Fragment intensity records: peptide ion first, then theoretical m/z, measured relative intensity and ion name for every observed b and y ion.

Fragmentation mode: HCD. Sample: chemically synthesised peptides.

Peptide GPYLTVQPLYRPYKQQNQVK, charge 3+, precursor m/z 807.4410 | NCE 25
* 995.547/999 <y16²⁺>
* 831.460/721 <y13²⁺>
* 895.489/527 <y14²⁺>
* 945.023/500 <y15²⁺>
* 318.145/416 <b3>
* 1052.089/389 <y17²⁺>
* 431.229/194 <b4>
* 1133.621/166 <y18²⁺>
* 155.081/139 <b2>
* 532.277/139 <b5>
* 759.404/111 <b7>
* 631.345/83 <b6>
* 644.856/55 <b11²⁺>
* 1132.604/28 <b10>

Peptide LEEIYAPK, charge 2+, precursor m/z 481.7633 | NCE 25
* 720.393/999 <y6>
* 243.134/739 <b2>
* 849.435/350 <y7>
* 244.166/320 <y2>
* 478.266/200 <y4>
* 591.350/180 <y5>
* 372.177/160 <b3>
* 315.203/150 <y3>
* 485.261/30 <b4>
* 147.113/20 <y1>

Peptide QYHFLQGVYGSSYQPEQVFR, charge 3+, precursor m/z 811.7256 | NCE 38
* 775.410/999 <y6>
* 175.119/310 <y1>
* 429.188/180 <b3>
* 549.314/180 <y4>
* 874.421/180 <b7>
* 973.489/180 <b8>
* 903.468/120 <y7>
* 292.129/100 <b2>
* 322.187/100 <y2>
* 576.257/100 <b4>
* 678.357/100 <y5>
* 689.341/90 <b5>
* 817.399/80 <b6>
* 1066.532/80 <y8>
* 1153.564/70 <y9>
* 388.208/60 <y6²⁺>
* 421.256/60 <y3>
* 1297.617/60 <y11>
* 437.714/20 <b7²⁺>
* 487.248/20 <b8²⁺>
* 929.460/20 <y16²⁺>
* 1240.596/20 <y10>
* 1280.606/20 <b11>

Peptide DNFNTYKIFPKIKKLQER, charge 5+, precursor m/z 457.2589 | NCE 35
* 570.367/999 <y9²⁺>
* 380.580/529 <y9³⁺>
* 457.793/350 <y7²⁺>
* 643.901/310 <y10²⁺>
* 545.304/300 <y4>
* 429.603/270 <y10³⁺>
* 700.443/250 <y11²⁺>
* 401.251/240 <y6²⁺>
* 521.840/240 <y8²⁺>
* 673.399/230 <y5>
* 509.996/200 <y12³⁺>
* 175.119/180 <y1>
* 432.220/180 <y3>
* 598.033/170 <y14³⁺>
* 564.350/160 <y13³⁺>
* 230.077/150 <b2>
* 801.494/140 <y6>
* 636.047/120 <y15³⁺>
* 467.298/110 <y11³⁺>
* 764.490/110 <y12²⁺>
* 337.203/80 <y5²⁺>
* 914.578/70 <y7>
* 304.162/60 <y2>
* 305.531/60 <y7³⁺>
* 846.022/30 <y13²⁺>
* 1139.726/30 <y9>
* 348.229/20 <y8³⁺>
* 273.156/10 <y4²⁺>

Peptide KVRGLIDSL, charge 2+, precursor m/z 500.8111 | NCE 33
* 782.488/999 <b7>
* 219.134/579 <y2>
* 132.102/569 <y1>
* 667.461/500 <b6>
* 391.748/440 <b7²⁺>
* 435.264/320 <b8²⁺>
* 869.520/320 <b8>
* 554.377/250 <b5>
* 334.234/160 <b6²⁺>
* 872.520/150 <y8>
* 773.452/120 <y7>
* 384.272/90 <b3>
* 334.161/50 <y3>
* 277.692/40 <b5²⁺>
* 228.171/20 <b2>
* 441.293/20 <b4>

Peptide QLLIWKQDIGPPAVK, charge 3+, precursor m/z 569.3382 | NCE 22
* 619.848/999 <y11²⁺>
* 568.345/709 <y6>
* 732.932/669 <y13²⁺>
* 676.390/420 <y12²⁺>
* 526.809/300 <y10²⁺>
* 242.150/220 <b2>
* 511.324/200 <y5>
* 355.234/120 <b3>
* 681.429/100 <y7>
* 796.456/90 <y8>
* 284.676/60 <y6²⁺>
* 147.113/50 <y1>
* 462.761/50 <y9²⁺>
* 256.166/40 <y5²⁺>
* 414.271/40 <y4>
* 468.318/40 <b4>
* 513.293/40 <b8²⁺>
* 789.474/40 <y14²⁺>
* 924.515/40 <y9>
* 341.218/30 <y7²⁺>
* 246.181/20 <y2>
* 654.397/20 <b5>
* 782.492/20 <b6>

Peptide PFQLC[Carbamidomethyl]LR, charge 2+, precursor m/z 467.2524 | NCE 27
* 689.376/999 <y5>
* 836.445/579 <y6>
* 561.318/430 <y4>
* 245.128/330 <b2>
* 373.187/200 <b3>
* 448.234/180 <y3>
* 175.119/60 <y1>
* 418.726/50 <y6²⁺>
* 288.203/40 <y2>
* 345.192/30 <y5²⁺>
* 486.271/30 <b4>
* 646.302/10 <b5>

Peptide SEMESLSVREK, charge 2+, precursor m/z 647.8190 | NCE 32
* 217.082/999 <b2>
* 818.473/989 <y7>
* 947.516/609 <y8>
* 618.357/599 <y5>
* 539.782/529 <y9²⁺>
* 1078.556/450 <y9>
* 731.441/350 <y6>
* 348.122/310 <b3>
* 432.257/130 <y3>
* 531.325/130 <y4>
* 477.165/90 <b4>
* 474.261/80 <y8²⁺>
* 409.740/70 <y7²⁺>
* 604.303/70 <y10²⁺>
* 147.113/50 <y1>
* 564.197/50 <b5>
* 276.155/40 <y2>
* 1019.483/30 <b9>
* 1148.525/30 <b10>
* 366.224/10 <y6²⁺>

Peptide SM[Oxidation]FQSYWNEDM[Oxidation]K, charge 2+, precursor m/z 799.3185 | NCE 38
* 235.075/999 <b2>
* 294.148/360 <y2>
* 382.143/180 <b3>
* 652.261/170 <y5>
* 409.175/150 <y3>
* 838.340/120 <y6>
* 538.218/100 <y4>
* 1088.435/100 <y8>
* 147.113/80 <y1>
* 1001.403/60 <y7>
* 510.202/10 <b4>
* 597.234/10 <b5>
* 1363.562/10 <y10>

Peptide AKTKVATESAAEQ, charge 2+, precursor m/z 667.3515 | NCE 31
* 147.076/999 <y1>
* 1058.584/539 <b11>
* 1187.627/509 <b12>
* 987.547/340 <b10>
* 594.317/270 <b12²⁺>
* 276.119/230 <y2>
* 494.277/190 <b10²⁺>
* 200.139/170 <b2>
* 829.478/160 <b8>
* 599.388/150 <b6>
* 916.510/140 <b9>
* 1134.564/120 <y11>
* 528.350/110 <b5>
* 529.796/110 <b11²⁺>
* 347.156/90 <y3>
* 458.759/90 <b9²⁺>
* 700.435/70 <b7>
* 505.225/50 <y5>

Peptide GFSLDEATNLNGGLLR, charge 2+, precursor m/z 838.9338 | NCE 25
* 957.548/999 <y9>
* 629.373/779 <y6>
* 1028.585/709 <y10>
* 856.500/629 <y8>
* 1272.654/609 <y12>
* 515.330/430 <y5>
* 742.457/430 <y7>
* 1157.627/420 <y11>
* 292.129/410 <b3>
* 175.119/220 <y1>
* 288.203/210 <y2>
* 520.240/190 <b5>
* 720.320/190 <b7>
* 736.889/160 <y14²⁺>
* 205.097/140 <b2>
* 649.283/130 <b6>
* 1048.495/130 <b10>
* 693.373/120 <y13²⁺>
* 458.309/110 <y4>
* 405.213/80 <b4>
* 401.287/70 <y3>
* 1385.738/70 <y13>
* 1472.770/60 <y14>
* 935.411/50 <b9>
* 636.831/40 <y12²⁺>
* 821.368/40 <b8>
* 1162.537/40 <b11>
* 1502.749/30 <b15>
* 579.317/20 <y11²⁺>
* 810.423/20 <y15²⁺>
* 1219.559/20 <b12>
* 1389.664/20 <b14>

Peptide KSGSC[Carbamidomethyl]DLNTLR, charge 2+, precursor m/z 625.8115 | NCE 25
* 1122.521/999 <y10>
* 216.134/400 <b2>
* 616.378/400 <y5>
* 635.245/200 <b6>

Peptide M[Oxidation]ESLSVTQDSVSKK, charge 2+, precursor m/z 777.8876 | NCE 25
* 1078.574/999 <y10>
* 892.473/874 <y8>
* 277.085/749 <b2>
* 639.849/500 <y12²⁺>
* 991.542/500 <y9>
* 548.340/375 <y5>
* 1191.658/375 <y11>
* 1278.690/375 <y12>
* 364.117/250 <b3>
* 564.233/250 <b5>
* 362.240/125 <y3>
* 477.201/125 <b4>
* 1007.435/125 <b9>

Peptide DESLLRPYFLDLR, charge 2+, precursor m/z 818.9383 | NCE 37
* 288.203/999 <y2>
* 1349.674/430 <b11>
* 175.119/180 <y1>
* 923.499/180 <y7>
* 1234.647/110 <b10>
* 332.109/100 <b3>
* 761.425/90 <y12²⁺>
* 245.077/70 <b2>
* 714.378/70 <b6>
* 696.904/50 <y11²⁺>
* 445.193/30 <b4>
* 974.494/20 <b8>
* 1121.563/20 <b9>
* 403.230/10 <y3>
* 558.277/10 <b5>
* 663.382/10 <y5>